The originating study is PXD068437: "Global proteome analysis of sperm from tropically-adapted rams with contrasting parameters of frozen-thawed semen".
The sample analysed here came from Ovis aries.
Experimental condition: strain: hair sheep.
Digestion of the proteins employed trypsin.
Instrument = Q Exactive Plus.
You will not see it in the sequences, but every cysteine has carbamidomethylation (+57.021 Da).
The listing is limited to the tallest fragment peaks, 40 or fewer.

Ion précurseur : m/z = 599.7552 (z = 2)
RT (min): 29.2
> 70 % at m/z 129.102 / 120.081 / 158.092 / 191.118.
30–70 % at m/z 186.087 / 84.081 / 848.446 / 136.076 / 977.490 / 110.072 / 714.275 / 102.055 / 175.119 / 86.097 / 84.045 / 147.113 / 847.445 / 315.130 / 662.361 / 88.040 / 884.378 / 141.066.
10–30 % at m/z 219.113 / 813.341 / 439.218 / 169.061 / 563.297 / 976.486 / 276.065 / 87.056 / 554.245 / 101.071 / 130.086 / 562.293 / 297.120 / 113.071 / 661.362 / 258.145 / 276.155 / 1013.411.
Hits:
#1 NAEAVCDYEK (99%)
Neutral mass: 1197.496 Da | Stretches of unproven order: N1-A2
What each peak is: y1-H2O+ (129.102) | a2+ (158.092) | b2+ (186.087) | imm K-NH3 (84.081) | imm Y (136.076) | y5+ (714.275) | imm E (102.055) | imm E-H2O (84.045) | y1+ (147.113) | b3+ (315.130) | imm D (88.040) | y7+ (884.378) | y6+ (813.341) | y3+ (439.218) | b2-NH3+ (169.061) | a1+ (87.056) | y4+ (554.245) | y1-NH3+ (130.086) | b3-H2O+ (297.120) | y2-H2O+ (258.145) | y2+ (276.155)